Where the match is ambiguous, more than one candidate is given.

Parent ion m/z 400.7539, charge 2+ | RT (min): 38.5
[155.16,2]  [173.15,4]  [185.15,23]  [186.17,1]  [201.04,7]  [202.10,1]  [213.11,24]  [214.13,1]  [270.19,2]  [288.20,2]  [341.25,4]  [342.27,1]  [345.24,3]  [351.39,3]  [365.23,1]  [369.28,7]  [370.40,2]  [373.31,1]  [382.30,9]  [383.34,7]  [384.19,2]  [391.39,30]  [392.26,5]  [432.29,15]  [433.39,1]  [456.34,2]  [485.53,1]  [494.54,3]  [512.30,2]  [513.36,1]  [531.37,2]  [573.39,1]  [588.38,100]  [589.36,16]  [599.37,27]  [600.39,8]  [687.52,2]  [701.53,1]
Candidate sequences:
* VIGVSGLR (99%)
Modified residues: none | Mass error: +2.1 ppm | Share of listed intensity explained: 70% | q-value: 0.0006 | Precursor neutral mass: 799.493 Da
Peak assignments: 588.38 -> y6, 391.39 -> precursor-H2O++, 213.11 -> b2, 185.15 -> a2, 589.36 -> y6 M+1, 432.29 -> y4, 369.28 -> b4, 341.25 -> a4, 345.24 -> y3, 531.37 -> y5, 370.40 -> b4 M+1, 433.39 -> y4 M+1

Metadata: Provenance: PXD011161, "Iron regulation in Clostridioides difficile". The material is from Clostridioides difficile 050-P50-2011. Experimental condition: material: cells (cytoplasmic proteome); genotype: wild type; treatment: low iron; dose: 0.2 µM iron; time: exponential growth phase; medium: Clostridium difficile minimal medium (CDMM). The proteins underwent trypsin digestion. Instrument used: LTQ Orbitrap Elite. Fragmentation used: CID. Fragment tolerance: 0.5 m/z.